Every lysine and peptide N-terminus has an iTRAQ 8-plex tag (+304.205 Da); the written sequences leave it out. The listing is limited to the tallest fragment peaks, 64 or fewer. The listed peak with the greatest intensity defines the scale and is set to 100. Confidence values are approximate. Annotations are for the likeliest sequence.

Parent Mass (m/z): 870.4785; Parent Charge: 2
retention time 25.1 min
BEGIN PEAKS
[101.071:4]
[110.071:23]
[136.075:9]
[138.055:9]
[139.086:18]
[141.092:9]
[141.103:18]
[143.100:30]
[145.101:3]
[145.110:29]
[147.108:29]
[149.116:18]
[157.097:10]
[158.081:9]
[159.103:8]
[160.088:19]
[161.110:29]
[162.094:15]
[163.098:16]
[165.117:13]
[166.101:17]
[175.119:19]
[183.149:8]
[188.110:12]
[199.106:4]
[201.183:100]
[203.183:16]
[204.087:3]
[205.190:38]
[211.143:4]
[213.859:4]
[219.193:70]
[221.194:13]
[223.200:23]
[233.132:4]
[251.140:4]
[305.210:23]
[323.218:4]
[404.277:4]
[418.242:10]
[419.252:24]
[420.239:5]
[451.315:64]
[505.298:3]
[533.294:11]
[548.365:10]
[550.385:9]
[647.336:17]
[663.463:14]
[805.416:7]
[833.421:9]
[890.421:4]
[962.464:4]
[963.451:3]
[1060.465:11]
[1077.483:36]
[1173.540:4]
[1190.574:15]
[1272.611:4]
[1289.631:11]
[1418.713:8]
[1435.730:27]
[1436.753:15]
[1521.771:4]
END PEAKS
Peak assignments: 451.32 is y1 +K | 550.39 is y2 +V | 663.46 is y3 +L | 419.25 is b1 +N | 533.29 is b2 +N | 647.34 is b3 +N | 833.42 is b4 +W | 962.46 is b5 +E | 1077.48 is b6 +D | 1190.57 is b7 +L | 1289.63 is b8 +V | 1060.47 is b6-NH3 | 1173.54 is b7-NH3 | 1272.61 is b8-NH3 | 505.30 is a2 | 805.42 is a4 | 305.21 is tag ion
Match: NNNWEDLVK (confident)
Mods: only the fixed ones; Chemical formula: C63[13C]14H122N20[15N]2O23; Theoretical neutral mass: 1738.9464 Da; Precursor mass error: -2.2 ppm; Share of listed intensity explained: 26%; Backbone bonds with an ion: 8 of 8; Order taken from the database: none

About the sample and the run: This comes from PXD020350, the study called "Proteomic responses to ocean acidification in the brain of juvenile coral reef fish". The sample is from Acanthochromis polyacanthus. enzyme=trypsin. Instrument = Q Exactive HF.